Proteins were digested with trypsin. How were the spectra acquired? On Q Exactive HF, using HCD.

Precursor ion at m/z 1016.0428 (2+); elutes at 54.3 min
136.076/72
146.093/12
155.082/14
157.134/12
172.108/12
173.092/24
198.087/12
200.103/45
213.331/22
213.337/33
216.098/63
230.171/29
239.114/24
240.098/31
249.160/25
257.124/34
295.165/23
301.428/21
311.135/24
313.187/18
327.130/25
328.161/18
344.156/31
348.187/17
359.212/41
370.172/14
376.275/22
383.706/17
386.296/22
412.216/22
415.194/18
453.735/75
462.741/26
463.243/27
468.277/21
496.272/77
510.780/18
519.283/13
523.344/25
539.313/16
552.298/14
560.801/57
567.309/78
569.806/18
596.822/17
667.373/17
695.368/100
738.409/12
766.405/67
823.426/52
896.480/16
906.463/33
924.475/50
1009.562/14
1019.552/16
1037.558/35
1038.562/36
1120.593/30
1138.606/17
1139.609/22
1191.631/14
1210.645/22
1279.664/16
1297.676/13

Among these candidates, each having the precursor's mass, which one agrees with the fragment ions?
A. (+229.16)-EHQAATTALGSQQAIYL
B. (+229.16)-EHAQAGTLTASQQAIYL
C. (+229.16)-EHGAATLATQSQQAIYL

Selected: B, (+229.16)-EHAQAGTLTASQQAIYL. Count the b and y ions that match: 5 for A, 12 for B and 4 for C.

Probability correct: 0.99
Assignments: 295.165 is y2; 359.212 is b1; 496.272 is b2; 567.309 is b3; 695.368 is b4; 766.405 is b5; 823.426 is b6; 924.475 is b7; 1037.558 is b8; 519.283 is b8++; 1138.606 is b9; 569.806 is b9++; 906.463 is b7-H2O; 1019.552 is b8-H2O; 1120.593 is b9-H2O; 560.801 is b9-H2O++; 1191.631 is b10-H2O; 468.277 is a2; 539.313 is a3; 667.373 is a4; 738.409 is a5; 896.480 is a7; 1009.562 is a8; 155.082 is internal-TA-H2O; 172.108 is internal-AQ-CO; 173.092 is internal-TA; 198.087 is internal-SQ-H2O; 200.103 is internal-AQ; 216.098 is internal-SQ; 257.124 is internal-QQ; 313.187 is internal-QAI; 328.161 is internal-QQA; 344.156 is internal-SQQ; 415.194 is internal-ASQQ; 136.076 is Imm-Y; 230.171 is whole tag; 1038.562 is b8 isotope; 1139.609 is b9 isotope